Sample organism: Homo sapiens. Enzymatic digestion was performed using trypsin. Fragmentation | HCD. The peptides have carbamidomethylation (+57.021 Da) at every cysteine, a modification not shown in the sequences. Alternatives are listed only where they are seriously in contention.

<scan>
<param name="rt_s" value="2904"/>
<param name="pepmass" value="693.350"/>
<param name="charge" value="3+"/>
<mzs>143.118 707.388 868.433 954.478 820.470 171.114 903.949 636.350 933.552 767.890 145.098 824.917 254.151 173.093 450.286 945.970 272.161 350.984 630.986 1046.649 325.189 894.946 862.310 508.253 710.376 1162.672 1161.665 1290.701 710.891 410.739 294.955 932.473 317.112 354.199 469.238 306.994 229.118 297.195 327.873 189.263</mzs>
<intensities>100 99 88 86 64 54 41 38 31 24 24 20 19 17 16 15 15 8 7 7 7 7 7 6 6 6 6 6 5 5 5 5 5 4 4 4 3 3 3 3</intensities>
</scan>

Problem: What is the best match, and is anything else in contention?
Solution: {"AVTASNDEEDLLIAGEFRK": 0.99}

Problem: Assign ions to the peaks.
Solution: a2 143.118, y6 707.388, y15++ 868.433, y17++ 954.478, y7 820.470, b2 171.114, y16++ 903.949, y5 636.350, y8 933.552, y13++ 767.890, internal TA-CO 145.098, y14++ 824.917, b3-H2O 254.151, internal TA 173.093, y3 450.286, y17-NH3++ 945.970, b3 272.161, y9 1046.649, b4-H2O 325.189, y16-H2O++ 894.946, y12++ 710.376, y10 isotope 1162.672, y10 1161.665, y11 1290.701, y7++ 410.739, internal SND 317.112, y6++ 354.199, internal DL 229.118

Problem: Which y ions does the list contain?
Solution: y3, y5, y6, y7, y8, y9, y10, y11, y12, y13, y14, y15, y16 and y17.

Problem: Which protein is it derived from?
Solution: Protein cordon-bleu (COBL, O75128), residues 473 to 491.

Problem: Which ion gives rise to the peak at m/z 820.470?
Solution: m/z: 820.470 | Ion: y7 | Description: the last 7 residues (IAGEFRK), charge 1+